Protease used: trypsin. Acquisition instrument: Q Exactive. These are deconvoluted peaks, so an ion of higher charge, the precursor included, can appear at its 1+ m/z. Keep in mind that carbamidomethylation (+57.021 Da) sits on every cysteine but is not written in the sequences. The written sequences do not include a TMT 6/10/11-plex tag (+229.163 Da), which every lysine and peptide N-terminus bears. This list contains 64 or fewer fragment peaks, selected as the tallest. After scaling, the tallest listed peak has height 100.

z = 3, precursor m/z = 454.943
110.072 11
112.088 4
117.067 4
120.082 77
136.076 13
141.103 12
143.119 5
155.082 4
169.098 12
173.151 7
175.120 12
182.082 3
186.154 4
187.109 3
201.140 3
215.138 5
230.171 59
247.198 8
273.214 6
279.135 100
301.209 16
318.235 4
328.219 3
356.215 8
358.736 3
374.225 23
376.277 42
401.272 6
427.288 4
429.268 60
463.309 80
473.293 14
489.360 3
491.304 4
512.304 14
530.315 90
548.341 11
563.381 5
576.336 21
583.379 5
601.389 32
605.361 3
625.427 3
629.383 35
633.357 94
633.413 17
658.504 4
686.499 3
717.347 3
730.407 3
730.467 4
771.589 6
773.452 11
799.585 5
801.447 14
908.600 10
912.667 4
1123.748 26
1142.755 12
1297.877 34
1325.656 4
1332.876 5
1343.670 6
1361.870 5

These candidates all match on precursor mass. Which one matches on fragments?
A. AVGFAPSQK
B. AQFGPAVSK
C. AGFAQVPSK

B fits best.

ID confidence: 0.99
Peak annotations: 376.277 y1; 463.309 y2; 633.413 y4; 730.467 y5; 301.209 b1; 429.268 b2; 576.336 b3; 633.357 b4; 730.407 b5; 801.447 b6; 273.214 a1; 401.272 a2; 548.341 a3; 605.361 a4; 773.452 a6; 141.103 PA-28 internal; 155.082 GP internal; 169.098 PA internal; 187.109 VS internal; 120.082 Imm-F; 230.171 tag ion